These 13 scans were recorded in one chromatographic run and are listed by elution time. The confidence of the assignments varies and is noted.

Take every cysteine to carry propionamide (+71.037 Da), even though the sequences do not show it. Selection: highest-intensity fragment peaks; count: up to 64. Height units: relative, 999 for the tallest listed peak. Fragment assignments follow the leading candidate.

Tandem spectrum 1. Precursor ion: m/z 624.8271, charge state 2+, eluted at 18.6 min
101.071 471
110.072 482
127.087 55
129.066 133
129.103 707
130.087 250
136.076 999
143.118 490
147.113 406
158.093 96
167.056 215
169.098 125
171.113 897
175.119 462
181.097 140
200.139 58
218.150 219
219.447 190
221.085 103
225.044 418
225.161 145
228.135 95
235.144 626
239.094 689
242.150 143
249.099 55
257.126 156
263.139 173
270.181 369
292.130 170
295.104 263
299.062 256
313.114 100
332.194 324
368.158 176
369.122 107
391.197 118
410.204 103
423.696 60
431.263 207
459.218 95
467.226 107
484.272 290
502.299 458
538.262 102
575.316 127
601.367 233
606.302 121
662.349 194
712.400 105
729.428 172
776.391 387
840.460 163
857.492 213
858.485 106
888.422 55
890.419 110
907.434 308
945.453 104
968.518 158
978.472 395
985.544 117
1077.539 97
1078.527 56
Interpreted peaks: no assignments
Peptide: no peptide assigned
Several fragments fit a peptide of similar m/z: VYQQQVAVNAK, 2+, precursor 624.34. Ions: y1 147.113, y2 218.150, b2 263.139, y3 332.194, b3 391.197, y4 431.263, y5 502.299, y6 601.367, y7 729.428, y9 985.544

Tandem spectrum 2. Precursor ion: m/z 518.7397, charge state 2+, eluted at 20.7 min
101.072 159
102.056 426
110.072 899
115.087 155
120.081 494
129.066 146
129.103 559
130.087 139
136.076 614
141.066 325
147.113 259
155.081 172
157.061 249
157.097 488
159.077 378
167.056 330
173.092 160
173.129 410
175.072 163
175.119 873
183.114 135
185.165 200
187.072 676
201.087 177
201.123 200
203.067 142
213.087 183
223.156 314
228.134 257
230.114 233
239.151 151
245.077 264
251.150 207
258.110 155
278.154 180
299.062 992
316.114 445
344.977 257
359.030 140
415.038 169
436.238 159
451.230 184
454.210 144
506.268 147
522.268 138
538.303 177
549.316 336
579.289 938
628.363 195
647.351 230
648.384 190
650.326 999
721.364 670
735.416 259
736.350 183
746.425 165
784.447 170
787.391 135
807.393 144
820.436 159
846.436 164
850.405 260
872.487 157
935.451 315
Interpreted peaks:
* 175.119 = y1 +R
* 451.230 = y3 +FE
* 522.268 = y4 +A
* 579.289 = y5 +G
* 650.326 = y6 +A
* 721.364 = y7 +A
* 850.405 = y8 +E
* 187.072 = b2 +AD
* 316.114 = b3 +E
* 159.077 = a2
* 102.056 = immonium E
* 120.081 = immonium F
Peptide: ADEAAGAFER
ID confidence: near certain
Elemental formula: C43H65N13O17; Intensity explained: 33%; Bonds covered: 7 of 9
Likely interfering peptide: VGAATEVEMK, 2+, precursor 517.76. Ions: y1 147.113, b2 157.097, b3 228.134, y2 278.154, y4 506.268, y6 736.350, y7 807.393, y9 935.451

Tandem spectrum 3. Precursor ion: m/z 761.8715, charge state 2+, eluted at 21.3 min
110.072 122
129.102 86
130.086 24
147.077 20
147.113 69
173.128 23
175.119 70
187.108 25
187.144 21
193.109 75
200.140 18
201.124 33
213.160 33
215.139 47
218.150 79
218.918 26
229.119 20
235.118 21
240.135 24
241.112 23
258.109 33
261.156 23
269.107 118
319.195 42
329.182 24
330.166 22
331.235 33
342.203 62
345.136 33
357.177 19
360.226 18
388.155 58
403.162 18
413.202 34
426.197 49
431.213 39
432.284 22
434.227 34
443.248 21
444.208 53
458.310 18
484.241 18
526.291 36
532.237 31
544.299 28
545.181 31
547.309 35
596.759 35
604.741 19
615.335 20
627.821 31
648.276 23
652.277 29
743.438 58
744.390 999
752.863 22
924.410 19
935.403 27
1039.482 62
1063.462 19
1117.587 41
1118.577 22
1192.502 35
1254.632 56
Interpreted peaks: no assignments
Peptide: no reliable match

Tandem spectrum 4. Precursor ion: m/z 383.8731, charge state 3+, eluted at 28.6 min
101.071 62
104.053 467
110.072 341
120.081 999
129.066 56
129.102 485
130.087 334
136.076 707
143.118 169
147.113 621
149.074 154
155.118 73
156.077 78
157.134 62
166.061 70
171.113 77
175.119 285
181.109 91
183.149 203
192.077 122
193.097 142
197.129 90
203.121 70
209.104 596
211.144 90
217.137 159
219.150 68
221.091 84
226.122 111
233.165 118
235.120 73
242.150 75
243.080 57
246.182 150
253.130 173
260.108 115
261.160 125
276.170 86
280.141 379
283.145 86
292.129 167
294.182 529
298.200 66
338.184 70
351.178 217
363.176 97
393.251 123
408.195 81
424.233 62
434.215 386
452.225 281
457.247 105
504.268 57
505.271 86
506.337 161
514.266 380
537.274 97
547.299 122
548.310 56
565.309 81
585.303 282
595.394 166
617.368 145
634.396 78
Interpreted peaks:
* 147.113 = y1 +K
* 294.182 = y2 +F
* 457.247 = y3 +Y
* 514.266 = y4 +G
* 585.303 = y5 +A
* 209.104 = b2 +AH
* 280.141 = b3 +A
* 351.178 = b4 +A
* 452.225 = b5 +T
* 565.309 = b6 +L
* 129.102 = y1-H2O
* 130.087 = y1-NH3
* 276.170 = y2-H2O
* 434.215 = b5-H2O
* 547.299 = b6-H2O
* 338.184 = b8-H2O 2+
* 181.109 = a2
* 424.233 = a5
* 101.071 = int(AG-CO)
* 129.066 = int(AG)
* 193.097 = int(GY-CO)
* 221.091 = int(GY)
* 242.150 = int(LAG)
* 292.129 = int(AGY)
* 110.072 = immonium H
* 120.081 = immonium F
* 136.076 = immonium Y
Peptide: AHAATLAGYFK
ID confidence: near certain
Elemental formula: C54H80N14O14; Intensity explained: 63%; Bonds covered: 9 of 10

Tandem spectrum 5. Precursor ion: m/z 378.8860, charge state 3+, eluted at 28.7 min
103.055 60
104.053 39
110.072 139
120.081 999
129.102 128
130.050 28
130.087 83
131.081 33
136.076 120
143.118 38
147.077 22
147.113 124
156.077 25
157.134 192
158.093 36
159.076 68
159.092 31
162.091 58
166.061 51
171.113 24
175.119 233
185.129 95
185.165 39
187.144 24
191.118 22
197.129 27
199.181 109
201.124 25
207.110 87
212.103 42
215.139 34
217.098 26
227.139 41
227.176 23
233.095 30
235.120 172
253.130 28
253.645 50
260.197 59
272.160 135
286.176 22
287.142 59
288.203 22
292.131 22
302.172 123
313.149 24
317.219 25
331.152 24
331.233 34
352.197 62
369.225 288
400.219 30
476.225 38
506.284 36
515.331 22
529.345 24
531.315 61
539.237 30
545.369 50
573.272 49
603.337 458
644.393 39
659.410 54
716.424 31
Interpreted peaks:
* 175.119 = y1 +R
* 369.225 = y3 +PP
* 506.284 = y4 +H
* 253.645 = y4 2+
* 603.337 = y5 +P
* 302.172 = y5 2+
* 716.424 = y6 +I
* 158.093 = y1-NH3
* 352.197 = y3-NH3
* 217.098 = b2-H2O
* 207.110 = a2
* 131.081 = int(SA-CO)
* 157.134 = int(AL-CO)
* 159.076 = int(SA)
* 185.129 = int(AL)
* 199.181 = int(LI-CO)
* 227.176 = int(LI)
* 235.120 = int(PH)
* 272.160 = int(SAL)
* 110.072 = immonium H
* 120.081 = immonium F
Peptide: FSALIPHPPR
ID confidence: very likely
Elemental formula: C54H83N15O12; Intensity explained: 65%; Bonds covered: 5 of 9

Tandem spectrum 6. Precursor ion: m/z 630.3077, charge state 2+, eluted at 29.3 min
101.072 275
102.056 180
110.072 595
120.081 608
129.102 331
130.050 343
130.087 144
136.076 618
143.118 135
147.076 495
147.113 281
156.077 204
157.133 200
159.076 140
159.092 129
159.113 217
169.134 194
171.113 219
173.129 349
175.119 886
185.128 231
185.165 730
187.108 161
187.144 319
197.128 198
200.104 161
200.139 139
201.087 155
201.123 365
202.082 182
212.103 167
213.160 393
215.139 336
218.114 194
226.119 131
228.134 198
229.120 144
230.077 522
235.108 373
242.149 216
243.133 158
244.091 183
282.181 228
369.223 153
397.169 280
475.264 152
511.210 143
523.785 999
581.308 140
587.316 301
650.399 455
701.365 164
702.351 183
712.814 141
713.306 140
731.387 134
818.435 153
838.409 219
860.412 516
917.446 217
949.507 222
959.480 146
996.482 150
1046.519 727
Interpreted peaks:
* 147.113 = y1 +K
* 731.387 = y6
* 917.446 = y8 +AD
* 230.077 = b2 +DN
* 129.102 = y1-H2O
* 130.087 = y1-NH3
* 397.169 = b4-NH3
* 511.210 = b5-H2O
* 202.082 = a2
* 110.072 = immonium H
* 120.081 = immonium F
Peptide: DNIADFVNHSK
ID confidence: long shot

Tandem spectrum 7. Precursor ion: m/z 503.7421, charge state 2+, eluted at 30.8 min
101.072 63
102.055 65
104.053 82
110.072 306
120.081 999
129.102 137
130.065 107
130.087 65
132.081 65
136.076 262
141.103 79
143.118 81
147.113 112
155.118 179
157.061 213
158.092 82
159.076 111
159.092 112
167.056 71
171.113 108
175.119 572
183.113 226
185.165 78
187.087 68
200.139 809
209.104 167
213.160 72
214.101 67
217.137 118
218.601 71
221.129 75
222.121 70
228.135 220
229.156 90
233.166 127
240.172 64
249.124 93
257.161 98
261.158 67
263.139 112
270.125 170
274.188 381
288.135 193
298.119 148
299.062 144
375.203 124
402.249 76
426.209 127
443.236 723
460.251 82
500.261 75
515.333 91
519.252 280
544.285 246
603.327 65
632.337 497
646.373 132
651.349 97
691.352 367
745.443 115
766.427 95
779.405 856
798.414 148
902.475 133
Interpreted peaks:
* 175.119 = y1 +R
* 443.236 = y4 +PGN
* 222.121 = y4 2+
* 544.285 = y5 +T
* 691.352 = y6 +F
* 158.092 = y1-NH3
* 426.209 = y4-NH3
* 298.119 = b2-H2O
* 102.055 = a1
* 288.135 = a2
* 120.081 = immonium F
* 159.092 = immonium W
Peptide: EWFTPGNR
ID confidence: likely

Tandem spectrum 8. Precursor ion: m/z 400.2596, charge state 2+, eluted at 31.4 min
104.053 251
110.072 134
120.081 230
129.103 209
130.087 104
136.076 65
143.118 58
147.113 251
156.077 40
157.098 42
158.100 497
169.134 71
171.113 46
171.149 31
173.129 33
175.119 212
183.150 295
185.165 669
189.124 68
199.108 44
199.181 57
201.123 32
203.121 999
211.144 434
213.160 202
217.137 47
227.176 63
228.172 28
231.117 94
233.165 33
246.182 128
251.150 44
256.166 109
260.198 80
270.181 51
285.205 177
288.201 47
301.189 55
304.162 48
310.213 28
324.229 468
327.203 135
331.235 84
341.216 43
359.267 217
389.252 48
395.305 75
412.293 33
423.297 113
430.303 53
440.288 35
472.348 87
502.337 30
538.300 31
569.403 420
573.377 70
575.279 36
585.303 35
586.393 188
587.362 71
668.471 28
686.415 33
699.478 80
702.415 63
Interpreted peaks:
* 147.113 = y1 +K
* 246.182 = y2 +V
* 359.267 = y3 +L
* 472.348 = y4 +I
* 569.403 = y5 +P
* 285.205 = y5 2+
* 668.471 = y6 +V
* 231.117 = b2 +MV
* 129.103 = y1-H2O
* 130.087 = y1-NH3
* 228.172 = y2-H2O
* 203.121 = a2
* 310.213 = int(VPI)
* 324.229 = int(PIL)
* 423.297 = int(VPIL)
* 104.053 = immonium M
Peptide: MVPILVK
ID confidence: very likely
Elemental formula: C38H70N8O8S; Intensity explained: 42%; Bonds covered: 6 of 6
Likely interfering peptide: VLGVVALK, 2+, precursor 399.78. Ions: b2 213.160, y2 260.198, b3 270.181, y3 331.235, y4 430.303, y6 586.393, y7 699.478

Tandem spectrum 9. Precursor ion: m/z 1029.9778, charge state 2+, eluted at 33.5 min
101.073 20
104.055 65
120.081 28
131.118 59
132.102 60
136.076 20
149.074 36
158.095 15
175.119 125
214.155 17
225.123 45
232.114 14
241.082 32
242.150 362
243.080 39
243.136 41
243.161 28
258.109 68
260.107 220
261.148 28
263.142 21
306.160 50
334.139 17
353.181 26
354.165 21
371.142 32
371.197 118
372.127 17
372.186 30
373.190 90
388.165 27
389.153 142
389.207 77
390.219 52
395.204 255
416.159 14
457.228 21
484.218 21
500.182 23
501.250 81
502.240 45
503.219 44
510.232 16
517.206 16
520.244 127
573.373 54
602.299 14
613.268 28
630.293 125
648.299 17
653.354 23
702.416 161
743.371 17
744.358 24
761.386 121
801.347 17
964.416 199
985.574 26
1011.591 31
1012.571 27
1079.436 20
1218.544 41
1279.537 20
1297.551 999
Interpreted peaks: no assignments
Peptide: unassigned

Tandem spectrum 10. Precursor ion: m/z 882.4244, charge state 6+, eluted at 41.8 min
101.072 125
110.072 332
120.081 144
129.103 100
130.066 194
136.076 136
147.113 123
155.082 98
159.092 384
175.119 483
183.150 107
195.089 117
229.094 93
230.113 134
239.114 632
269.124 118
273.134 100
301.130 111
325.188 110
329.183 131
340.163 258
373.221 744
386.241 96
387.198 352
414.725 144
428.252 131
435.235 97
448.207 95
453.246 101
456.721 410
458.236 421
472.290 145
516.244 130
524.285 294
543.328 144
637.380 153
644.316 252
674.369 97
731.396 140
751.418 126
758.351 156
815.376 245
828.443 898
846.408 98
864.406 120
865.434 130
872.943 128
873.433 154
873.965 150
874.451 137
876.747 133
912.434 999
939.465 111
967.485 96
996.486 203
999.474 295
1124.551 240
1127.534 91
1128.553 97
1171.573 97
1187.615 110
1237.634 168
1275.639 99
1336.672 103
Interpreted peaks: no assignments
Peptide: unassigned

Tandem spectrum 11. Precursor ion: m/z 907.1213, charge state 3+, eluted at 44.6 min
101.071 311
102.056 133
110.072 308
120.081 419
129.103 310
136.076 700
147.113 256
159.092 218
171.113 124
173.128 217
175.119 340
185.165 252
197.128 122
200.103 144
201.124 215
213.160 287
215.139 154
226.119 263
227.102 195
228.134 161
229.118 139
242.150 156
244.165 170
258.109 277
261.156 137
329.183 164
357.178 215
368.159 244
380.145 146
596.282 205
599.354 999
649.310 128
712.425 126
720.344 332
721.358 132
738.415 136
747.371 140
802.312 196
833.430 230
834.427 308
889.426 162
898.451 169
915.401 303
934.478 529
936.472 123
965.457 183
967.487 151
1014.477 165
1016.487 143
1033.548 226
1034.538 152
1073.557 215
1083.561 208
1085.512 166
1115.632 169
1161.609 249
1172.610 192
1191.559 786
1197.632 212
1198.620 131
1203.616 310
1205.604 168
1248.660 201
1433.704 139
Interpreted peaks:
* 147.113 = y1 +K
* 834.427 = y8
* 965.457 = y9 +M
* 1191.559 = y11 +PE
* 596.282 = y11 2+
* 213.160 = b2 +VL
* 738.415 = b7
* 129.103 = y1-H2O
* 185.165 = a2
* 357.178 = int(DLQ)
* 380.145 = int(TYD)
* 101.071 = immonium Q
* 102.056 = immonium E
* 136.076 = immonium Y
Peptide: VLVNSPQVATYDLQPEMSAAELTDK
ID confidence: very likely
Elemental formula: C118H191N29O42S; Intensity explained: 28%; Bonds covered: 6 of 24

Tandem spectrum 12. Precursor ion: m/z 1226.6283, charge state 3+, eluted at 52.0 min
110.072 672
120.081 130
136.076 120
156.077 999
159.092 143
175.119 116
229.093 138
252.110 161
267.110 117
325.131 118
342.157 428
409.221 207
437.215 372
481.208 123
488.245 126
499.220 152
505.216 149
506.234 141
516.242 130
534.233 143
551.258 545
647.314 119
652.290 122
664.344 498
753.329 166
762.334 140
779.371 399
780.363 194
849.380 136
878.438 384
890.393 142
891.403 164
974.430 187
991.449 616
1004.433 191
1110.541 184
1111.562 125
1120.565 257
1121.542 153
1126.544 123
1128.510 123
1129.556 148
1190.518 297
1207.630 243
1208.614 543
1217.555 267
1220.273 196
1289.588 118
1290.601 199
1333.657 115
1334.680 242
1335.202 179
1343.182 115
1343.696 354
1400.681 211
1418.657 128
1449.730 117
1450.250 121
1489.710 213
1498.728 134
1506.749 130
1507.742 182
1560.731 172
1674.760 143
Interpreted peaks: no assignments
Peptide: no confident match

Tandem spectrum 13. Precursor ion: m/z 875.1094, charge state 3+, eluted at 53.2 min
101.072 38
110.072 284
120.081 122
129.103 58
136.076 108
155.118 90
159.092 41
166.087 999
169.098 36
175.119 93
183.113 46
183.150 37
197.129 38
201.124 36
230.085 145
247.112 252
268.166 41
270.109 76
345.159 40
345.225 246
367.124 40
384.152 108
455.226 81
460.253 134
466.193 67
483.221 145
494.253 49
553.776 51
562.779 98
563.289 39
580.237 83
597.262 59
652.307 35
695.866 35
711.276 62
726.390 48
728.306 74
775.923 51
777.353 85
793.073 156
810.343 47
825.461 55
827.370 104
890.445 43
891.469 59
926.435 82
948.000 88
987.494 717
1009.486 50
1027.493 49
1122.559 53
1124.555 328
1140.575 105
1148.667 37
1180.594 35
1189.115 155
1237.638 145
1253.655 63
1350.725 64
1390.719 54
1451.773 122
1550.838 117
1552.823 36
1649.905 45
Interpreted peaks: no assignments
Peptide: unassigned

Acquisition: The proteins underwent trypsin digestion. Mass spectrometer: Q Exactive.